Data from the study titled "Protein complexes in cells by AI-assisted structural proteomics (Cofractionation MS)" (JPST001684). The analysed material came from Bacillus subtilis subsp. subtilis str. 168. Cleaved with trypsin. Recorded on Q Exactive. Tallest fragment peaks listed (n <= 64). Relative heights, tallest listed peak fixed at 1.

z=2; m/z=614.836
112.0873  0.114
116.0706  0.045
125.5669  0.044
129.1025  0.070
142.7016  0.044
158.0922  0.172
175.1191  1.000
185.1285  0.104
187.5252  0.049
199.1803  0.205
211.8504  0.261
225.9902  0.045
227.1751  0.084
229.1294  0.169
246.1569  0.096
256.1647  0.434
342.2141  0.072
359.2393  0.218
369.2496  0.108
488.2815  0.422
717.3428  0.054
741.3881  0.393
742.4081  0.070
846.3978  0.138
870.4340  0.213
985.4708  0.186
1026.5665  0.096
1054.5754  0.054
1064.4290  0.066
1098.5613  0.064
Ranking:
1. ILRENDELAR | 0.99
Modifications: none
Formula: C51H89N17O18
Theoretical neutral mass: 1227.6571 Da
Matched intensity: 73%
Bond coverage: 7 of 9
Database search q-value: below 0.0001
Source protein: Putative cysteine ligase BshC (bshC, P55342)
Protein's organism: Bacillus subtilis
Marked peaks: y1 at 175.1191; y2 at 246.1569; y3 at 359.2393; y4 at 488.2815; y6 at 717.3428; y7 at 846.3978; b2 at 227.1751; b6 at 741.3881; b7 at 870.4340; y1-NH3 at 158.0922; y2-NH3 at 229.1294; y3-NH3 at 342.2141; y8-NH3 at 985.4708; y9-NH3 at 1098.5613; a2 at 199.1803; internal-LA at 185.1285; Imm-R-NH3 at 112.0873